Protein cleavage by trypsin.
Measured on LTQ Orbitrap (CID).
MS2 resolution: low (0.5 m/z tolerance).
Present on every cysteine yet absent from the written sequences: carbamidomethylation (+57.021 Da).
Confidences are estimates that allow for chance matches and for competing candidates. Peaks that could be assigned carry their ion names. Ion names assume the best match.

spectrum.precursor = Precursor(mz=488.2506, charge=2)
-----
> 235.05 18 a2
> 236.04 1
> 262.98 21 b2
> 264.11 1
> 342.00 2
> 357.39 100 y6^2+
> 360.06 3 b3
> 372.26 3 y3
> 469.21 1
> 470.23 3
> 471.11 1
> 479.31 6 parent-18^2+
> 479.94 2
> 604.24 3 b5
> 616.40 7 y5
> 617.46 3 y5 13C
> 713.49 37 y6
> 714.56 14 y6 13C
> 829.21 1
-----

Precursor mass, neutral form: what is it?
It comes to 974.487 Da, via (m/z − 1.00728) × 2.

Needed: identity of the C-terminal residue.
K, that is, lysine.

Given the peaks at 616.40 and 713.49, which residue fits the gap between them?
Delta = 97.09; match: proline (P) (residue mass 97.05).

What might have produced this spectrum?
DFPPFPQK (0.99)

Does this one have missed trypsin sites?
Missed cleavages: none.